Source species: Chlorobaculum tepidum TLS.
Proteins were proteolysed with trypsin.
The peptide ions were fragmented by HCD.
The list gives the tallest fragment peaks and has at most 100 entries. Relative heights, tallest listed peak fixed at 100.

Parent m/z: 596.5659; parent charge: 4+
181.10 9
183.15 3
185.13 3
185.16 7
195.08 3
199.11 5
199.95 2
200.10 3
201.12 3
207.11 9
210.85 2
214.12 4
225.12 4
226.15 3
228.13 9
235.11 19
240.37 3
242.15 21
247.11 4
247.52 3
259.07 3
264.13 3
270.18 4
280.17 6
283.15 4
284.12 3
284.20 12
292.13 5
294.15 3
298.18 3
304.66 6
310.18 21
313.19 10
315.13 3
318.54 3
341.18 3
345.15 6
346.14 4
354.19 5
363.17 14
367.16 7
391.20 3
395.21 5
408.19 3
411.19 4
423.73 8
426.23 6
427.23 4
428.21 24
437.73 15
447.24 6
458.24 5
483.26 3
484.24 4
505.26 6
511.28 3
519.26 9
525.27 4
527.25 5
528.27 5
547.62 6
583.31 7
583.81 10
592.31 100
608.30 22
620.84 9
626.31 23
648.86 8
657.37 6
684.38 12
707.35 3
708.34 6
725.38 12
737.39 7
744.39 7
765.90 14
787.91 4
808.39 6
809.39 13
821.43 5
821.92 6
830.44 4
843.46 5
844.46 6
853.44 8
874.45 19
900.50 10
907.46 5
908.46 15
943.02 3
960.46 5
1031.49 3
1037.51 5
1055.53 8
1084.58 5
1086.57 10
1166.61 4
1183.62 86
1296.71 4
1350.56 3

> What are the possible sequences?
LQADPTVQYAIPGESRPLHYK - 99%

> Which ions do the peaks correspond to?
m/z 310.18: y2
m/z 447.24: y3
m/z 657.37: y5
m/z 900.50: y7
m/z 1086.57: y9
m/z 1183.62: y10
m/z 592.31: y10++
m/z 395.21: y10+++
m/z 1296.71: y11
m/z 648.86: y11++
m/z 684.38: y12++
m/z 765.90: y13++
m/z 242.15: b2
m/z 313.19: b3
m/z 428.21: b4
m/z 525.27: b5
m/z 626.31: b6
m/z 725.38: b7
m/z 853.44: b8
m/z 583.31: y10-H2O++
m/z 583.81: y10-NH3++
m/z 821.43: y14-NH3++
m/z 225.12: b2-NH3
m/z 411.19: b4-NH3
m/z 608.30: b6-H2O
m/z 181.10: int. PT-H2O
m/z 185.13: int. AI
m/z 199.11: int. PT
m/z 200.10: int. QA
m/z 201.12: int. TV
m/z 207.11: int. YA-CO
m/z 228.13: int. VQ
m/z 235.11: int. YA
m/z 264.13: int. QY-CO
m/z 280.17: int. PTV-H2O
m/z 284.12: int. ADP
m/z 292.13: int. QY
m/z 298.18: int. PTV
m/z 315.13: int. QAD
m/z 363.17: int. QYA
m/z 391.20: int. VQY
m/z 426.23: int. PTVQ
m/z 527.25: int. PGESR
m/z 821.92: y14-NH3++ M+1

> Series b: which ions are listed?
b2, b3, b4, b5, b6, b7 and b8.

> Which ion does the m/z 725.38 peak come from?
The ion at m/z 725.38 is b7, corresponding to the first 7 residues (LQADPTV), charge 1+.